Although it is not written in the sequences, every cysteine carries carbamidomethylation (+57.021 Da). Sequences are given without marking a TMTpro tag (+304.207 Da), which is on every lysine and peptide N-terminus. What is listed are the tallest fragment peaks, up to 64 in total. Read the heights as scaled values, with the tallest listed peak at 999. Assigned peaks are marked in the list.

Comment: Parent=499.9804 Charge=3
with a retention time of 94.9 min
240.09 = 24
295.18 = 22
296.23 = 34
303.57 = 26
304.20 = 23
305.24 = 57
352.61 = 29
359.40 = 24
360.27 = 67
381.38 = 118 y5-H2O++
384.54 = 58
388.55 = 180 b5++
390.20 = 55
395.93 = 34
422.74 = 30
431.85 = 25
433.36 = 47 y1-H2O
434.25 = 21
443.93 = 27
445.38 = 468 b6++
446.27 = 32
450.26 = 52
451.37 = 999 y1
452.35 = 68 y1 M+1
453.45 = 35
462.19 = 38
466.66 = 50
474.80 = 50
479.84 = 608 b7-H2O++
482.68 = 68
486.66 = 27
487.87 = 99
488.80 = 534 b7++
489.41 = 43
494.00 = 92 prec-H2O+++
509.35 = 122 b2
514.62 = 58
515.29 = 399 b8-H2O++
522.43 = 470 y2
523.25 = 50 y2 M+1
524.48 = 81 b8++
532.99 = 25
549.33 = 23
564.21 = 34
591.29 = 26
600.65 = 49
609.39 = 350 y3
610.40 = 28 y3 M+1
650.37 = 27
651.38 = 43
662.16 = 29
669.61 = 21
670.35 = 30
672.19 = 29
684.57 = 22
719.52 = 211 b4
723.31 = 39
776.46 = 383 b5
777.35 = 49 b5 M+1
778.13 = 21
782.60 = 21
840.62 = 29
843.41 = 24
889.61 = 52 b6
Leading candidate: GFPLGLSAK - 99%
PTMs: only the fixed ones | Elemental formula: C58[13C]14H118N12[15N]4O17 | Precursor error: -1.2 ppm | Source protein: SLAIN motif-containing protein 2 (SLAIN2, Q9P270) | Location: 66-74 | Species: Homo sapiens

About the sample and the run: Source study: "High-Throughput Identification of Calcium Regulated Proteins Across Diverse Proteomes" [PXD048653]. Species: Homo sapiens. Sample details: strain: HEK293T; material: cell lysate, soluble fraction after heating; treatment: thermal gradient 42-62 °C (PISA); fraction: 3. Protease: trypsin. Fragmentation was carried out by CID, with Orbitrap Eclipse as the instrument. MS2 resolution: low (0.5 m/z tolerance).